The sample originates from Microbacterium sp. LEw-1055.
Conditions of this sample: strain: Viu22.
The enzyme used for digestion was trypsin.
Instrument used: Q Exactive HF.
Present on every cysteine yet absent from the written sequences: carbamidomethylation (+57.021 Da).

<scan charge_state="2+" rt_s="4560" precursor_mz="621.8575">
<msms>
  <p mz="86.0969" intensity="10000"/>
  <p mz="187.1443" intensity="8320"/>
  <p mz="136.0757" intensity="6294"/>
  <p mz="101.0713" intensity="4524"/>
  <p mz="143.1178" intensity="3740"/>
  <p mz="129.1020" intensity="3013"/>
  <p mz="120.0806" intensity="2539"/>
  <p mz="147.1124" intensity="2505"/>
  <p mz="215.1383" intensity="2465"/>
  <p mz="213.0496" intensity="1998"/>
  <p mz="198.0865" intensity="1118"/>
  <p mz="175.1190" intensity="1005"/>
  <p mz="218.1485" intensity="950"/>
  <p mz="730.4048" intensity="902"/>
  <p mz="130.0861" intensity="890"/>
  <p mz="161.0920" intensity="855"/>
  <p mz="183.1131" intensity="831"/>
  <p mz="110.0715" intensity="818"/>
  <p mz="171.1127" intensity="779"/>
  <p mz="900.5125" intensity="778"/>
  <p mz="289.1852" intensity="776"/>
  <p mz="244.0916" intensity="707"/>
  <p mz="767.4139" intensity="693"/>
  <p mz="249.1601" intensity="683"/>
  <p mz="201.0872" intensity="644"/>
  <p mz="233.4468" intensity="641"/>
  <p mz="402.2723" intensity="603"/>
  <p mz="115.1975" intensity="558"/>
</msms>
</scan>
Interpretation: TLQGLAEQLAAK
ID confidence: confident
Competing matches: nothing close
Modified residues: none | Elemental formula: C54H95N15O18 | Intensity explained: 69% | Neutral mass: 1241.700 Da
Annotation:
Imm-L/I: 86.10
Imm-Q: 101.07
y1-H2O: 129.10
y1-NH3: 130.09
int. GL-CO: 143.12
y1: 147.11
int. GL: 171.11
a2: 187.14
int. AE: 201.09
b2: 215.14
y2: 218.15
y3: 289.19
y4: 402.27
y7: 730.40
y9: 900.51